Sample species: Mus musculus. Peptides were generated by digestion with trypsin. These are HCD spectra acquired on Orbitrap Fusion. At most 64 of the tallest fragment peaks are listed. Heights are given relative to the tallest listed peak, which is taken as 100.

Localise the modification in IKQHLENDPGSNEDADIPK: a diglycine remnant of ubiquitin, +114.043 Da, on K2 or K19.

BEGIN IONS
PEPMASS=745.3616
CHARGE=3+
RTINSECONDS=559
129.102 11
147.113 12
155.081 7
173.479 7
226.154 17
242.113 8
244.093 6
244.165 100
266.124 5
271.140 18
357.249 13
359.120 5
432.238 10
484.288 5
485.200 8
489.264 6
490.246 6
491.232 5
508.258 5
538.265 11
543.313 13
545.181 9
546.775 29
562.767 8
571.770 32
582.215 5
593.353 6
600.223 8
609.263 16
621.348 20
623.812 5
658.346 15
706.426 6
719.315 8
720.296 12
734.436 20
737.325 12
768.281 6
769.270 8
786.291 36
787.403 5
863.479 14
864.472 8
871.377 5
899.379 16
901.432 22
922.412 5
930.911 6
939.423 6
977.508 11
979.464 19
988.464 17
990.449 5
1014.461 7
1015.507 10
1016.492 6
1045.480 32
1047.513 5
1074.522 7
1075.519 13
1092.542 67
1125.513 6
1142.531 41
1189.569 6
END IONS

y2 at 244.165, b8 at 1092.542 and y11 at 1142.531 will fit K2 but will not fit K19. The modified residue is K2: IK[+114.0429]QHLENDPGSNEDADIPK.

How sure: almost certain, 99%
Peaks accounted for: 129.102 = y1-H2O | 147.113 = y1 | 155.081 = int PG | 226.154 = y2-H2O | 242.113 = int PGS | 244.093 = int EN | 244.165 = y2 | 266.124 = int QH | 357.249 = y3 | 359.120 = int END | 432.238 = b6++ | 484.288 = b3 | 485.200 = int PGSNE | 489.264 = b7++ | 538.265 = b8-NH3++ | 543.313 = y5 | 546.775 = b8++ | 562.767 = y11-H2O++ | 571.770 = y11++ | 593.353 = a4 | 600.223 = int PGSNED | 621.348 = b4 | 623.812 = b10++ | 658.346 = y6 | 734.436 = b5 | 863.479 = b6 | 901.432 = y8 | 930.911 = b16-NH3++ | 939.423 = b16++ | 977.508 = b7 | 988.464 = y9 | 1045.480 = y10 | 1074.522 = b8-H2O | 1075.519 = b8-NH3 | 1092.542 = b8 | 1125.513 = y11-NH3 | 1142.531 = y11